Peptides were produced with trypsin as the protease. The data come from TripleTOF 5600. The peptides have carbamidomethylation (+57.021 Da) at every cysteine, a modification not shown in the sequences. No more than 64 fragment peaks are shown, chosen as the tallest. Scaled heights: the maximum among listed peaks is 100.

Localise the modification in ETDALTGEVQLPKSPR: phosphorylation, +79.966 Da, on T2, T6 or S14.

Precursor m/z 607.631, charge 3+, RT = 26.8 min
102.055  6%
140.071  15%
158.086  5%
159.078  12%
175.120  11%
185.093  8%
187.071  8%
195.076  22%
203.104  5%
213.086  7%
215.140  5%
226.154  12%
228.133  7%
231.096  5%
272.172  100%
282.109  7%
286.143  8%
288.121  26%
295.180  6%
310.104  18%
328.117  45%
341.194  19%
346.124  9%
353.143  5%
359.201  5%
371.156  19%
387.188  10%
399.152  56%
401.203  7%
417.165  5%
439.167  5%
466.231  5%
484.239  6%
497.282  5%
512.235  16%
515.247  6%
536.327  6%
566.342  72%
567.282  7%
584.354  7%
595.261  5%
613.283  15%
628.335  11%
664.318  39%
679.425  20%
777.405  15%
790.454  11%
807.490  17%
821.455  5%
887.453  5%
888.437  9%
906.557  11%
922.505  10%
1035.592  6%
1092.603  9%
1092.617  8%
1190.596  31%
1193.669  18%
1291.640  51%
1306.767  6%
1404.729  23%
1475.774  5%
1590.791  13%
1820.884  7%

The modification lies on S14, hence ETDALTGEVQLPKS(+79.97)PR. Compatible with y5 at 664.318, y6 at 777.405 and y10 at 1190.596: S14. Not compatible: T6. The observation of y5 at 664.318, y10 at 1190.596 and y11 at 1291.640 is consistent with S14 and inconsistent with T2.

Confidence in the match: 0.99
Interpreted peaks:
y2	272.17
y5-H3PO4	566.34
b4-H2O	399.15
y11	1291.64
b3-H2O	328.12
y5	664.32
y10	1190.60
internal-TDA	288.12
y12	1404.73
y6-H3PO4	679.43
y3-H3PO4	341.19
y11-H3PO4	1193.67
y7-H3PO4	807.49
b5-H2O	512.24
y6	777.41
b6-H2O	613.28
y14	1590.79
internal-PK	226.15
internal-TG	159.08
y8-H3PO4	906.56
y1	175.12
internal-TGEV	387.19
y7-NH3	888.44
b3	346.12
internal-DA	187.07
y10-H3PO4	1092.62
internal-TDAL	401.20
internal-VQ	228.13
y9++	567.28
b2-H2O	213.09
precursor	1820.88
y12-H3PO4	1306.77
a1	102.06
y9-H3PO4	1035.59
internal-LT	215.14
b4	417.17
b2	231.10
y3	439.17
y7-H2O	887.45
a2	203.10
y13	1475.77